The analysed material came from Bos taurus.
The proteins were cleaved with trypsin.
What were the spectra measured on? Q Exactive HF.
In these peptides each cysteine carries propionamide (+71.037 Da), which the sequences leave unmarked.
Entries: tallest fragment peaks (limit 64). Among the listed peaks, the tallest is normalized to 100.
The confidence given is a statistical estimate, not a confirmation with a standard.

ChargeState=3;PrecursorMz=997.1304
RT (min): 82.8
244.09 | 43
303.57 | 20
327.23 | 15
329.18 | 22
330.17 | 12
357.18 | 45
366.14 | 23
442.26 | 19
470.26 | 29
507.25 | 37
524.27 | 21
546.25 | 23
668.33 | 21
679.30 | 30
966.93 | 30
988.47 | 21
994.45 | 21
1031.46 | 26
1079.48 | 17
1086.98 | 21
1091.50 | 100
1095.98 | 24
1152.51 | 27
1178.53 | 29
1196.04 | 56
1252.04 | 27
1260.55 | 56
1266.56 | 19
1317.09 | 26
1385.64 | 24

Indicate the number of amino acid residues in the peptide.
29 amino acid residues.

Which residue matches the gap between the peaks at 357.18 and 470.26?
A residue mass of 113.08, that of leucine or isoleucine (L/I), matches the observed gap of 113.08.

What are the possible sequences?
- GADLLESLEEGRDPAGNSSPSEVGDSWSK - near certain

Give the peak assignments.
507.25 (y_4), 679.30 (y_6), 994.45 (y_9), 1091.50 (y_10), 546.25 (y_10++), 1178.53 (y_11), 966.93 (y_19++), 1031.46 (y_20++), 1095.98 (y_21++), 1152.51 (y_22++), 1196.04 (y_23++), 1260.55 (y_24++), 1317.09 (y_25++), 244.09 (b_3), 357.18 (b_4), 470.26 (b_5), 1385.64 (b_13), 1086.98 (y_21-H2O++), 1252.04 (y_24-NH3++), 668.33 (b_7-H2O), 329.18 (a_4), 442.26 (a_5)